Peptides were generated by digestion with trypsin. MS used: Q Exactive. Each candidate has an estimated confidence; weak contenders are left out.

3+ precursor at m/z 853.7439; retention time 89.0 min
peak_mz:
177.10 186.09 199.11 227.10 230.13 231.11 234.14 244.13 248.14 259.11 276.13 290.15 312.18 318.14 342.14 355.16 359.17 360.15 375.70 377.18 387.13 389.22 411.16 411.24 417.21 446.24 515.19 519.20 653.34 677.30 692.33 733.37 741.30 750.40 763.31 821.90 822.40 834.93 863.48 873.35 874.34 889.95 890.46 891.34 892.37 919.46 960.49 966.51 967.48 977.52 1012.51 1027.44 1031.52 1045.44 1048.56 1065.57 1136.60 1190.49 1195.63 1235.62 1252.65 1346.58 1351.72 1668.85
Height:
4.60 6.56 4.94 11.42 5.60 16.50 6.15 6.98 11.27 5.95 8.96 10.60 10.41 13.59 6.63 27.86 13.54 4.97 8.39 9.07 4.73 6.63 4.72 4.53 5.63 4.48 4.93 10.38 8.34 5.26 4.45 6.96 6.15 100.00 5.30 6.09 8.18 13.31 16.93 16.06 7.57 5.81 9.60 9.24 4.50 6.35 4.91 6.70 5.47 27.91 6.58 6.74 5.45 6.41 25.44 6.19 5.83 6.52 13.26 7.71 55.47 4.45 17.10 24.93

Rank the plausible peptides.
- QFTC(cam)PEQPGYVGFANLPNQVHR (99%)

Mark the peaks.
312.18: y2
411.24: y3
653.34: y5
750.40: y6
375.70: y6²⁺
863.48: y7
977.52: y8
1048.56: y9
1195.63: y10
1252.65: y11
1351.72: y12
1668.85: y15
834.93: y15²⁺
276.13: b2
377.18: b3
763.31: b6
1045.44: b9
733.37: y6-NH3
960.49: y8-NH3
1235.62: y11-NH3
259.11: b2-NH3
359.17: b3-H2O
360.15: b3-NH3
519.20: b4-H2O
873.35: b7-H2O
874.34: b7-NH3
1027.44: b9-H2O
1190.49: b10-H2O
1346.58: b12-H2O
248.14: a2
199.11: internal PE-CO
227.10: internal PE
318.14: internal PGY
355.16: internal PEQ
387.13: internal C(cam)PE
417.21: internal PGYV
446.24: internal FANL
515.19: internal C(cam)PEQ